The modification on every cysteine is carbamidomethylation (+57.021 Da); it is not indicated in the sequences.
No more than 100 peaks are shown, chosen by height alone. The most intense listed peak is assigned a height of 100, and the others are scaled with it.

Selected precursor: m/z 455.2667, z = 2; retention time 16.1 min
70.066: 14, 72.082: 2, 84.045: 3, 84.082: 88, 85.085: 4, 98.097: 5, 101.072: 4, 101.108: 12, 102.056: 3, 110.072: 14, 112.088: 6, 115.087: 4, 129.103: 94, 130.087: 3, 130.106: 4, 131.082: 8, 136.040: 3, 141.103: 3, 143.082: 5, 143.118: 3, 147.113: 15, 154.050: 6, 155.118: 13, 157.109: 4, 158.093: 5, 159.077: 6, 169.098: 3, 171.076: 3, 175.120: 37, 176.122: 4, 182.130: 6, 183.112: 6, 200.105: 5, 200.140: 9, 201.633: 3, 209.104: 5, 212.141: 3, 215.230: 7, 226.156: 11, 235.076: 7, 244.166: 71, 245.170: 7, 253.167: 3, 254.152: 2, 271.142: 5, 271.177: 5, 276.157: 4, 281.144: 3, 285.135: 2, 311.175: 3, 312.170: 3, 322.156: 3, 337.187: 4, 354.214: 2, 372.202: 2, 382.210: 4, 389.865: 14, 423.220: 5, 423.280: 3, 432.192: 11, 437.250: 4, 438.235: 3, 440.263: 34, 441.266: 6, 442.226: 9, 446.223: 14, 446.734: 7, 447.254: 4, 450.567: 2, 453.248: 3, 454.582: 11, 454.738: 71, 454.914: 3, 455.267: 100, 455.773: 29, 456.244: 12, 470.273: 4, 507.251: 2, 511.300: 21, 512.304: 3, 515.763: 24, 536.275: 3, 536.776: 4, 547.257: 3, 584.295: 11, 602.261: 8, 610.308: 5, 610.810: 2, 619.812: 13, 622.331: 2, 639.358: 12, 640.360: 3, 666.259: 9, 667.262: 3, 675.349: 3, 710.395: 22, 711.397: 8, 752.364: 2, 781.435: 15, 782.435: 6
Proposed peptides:
- KAAQAPPAR (very strong, 99%)
Modified residues: none
Monoisotopic mass: 908.5192 Da
Cleavages seen: 6 of 8
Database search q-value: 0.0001
Protein: Light harvesting complex protein (LHCP5, D8LDI3)
Residues: 46-54
Measured neutral mass: 908.519 Da
Residues whose order the peaks leave open: P6-A8
Peak identities:
prec^2+	455.267
K-17 immonium	84.082
y(1)	175.120
y(4)	440.263
y(7)	710.395
y(5)	511.300
y(8)	781.435
P immonium	70.066
y(6)	639.358
a(1)	101.108
b(2)	200.140
y(7) iso1	711.397
R-17 immonium	112.088
b(2)-17	183.112
y(8) iso1	782.435
b(2)-18	182.130
y(4) iso1	441.266
y(1)-17	158.093
b(3)	271.177
internal AAQ	271.142
internal APPA	337.187
b(4)-17	382.210
b(5)	470.273
Q immonium	101.072
y(1)-18	157.109
K-17 immonium iso1	85.085
y(1) iso1	176.122
y(5) iso1	512.304
b(3)-18	253.167
y(6) iso1	640.360
Q-17 immonium	84.045
b(5)-17	453.248
y(6)-17	622.331
b(3)-17	254.152

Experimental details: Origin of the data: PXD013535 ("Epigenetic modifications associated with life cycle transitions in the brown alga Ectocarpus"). Sample origin: Ectocarpus siliculosus. Sample conditions: strain: Ec32; material: histones from isolated nuclei; extract: acid-extracted histones, SDS-PAGE gel band, protease digest. Digestion enzyme: trypsin. Instrument: Q Exactive HF-X; fragmentation: HCD.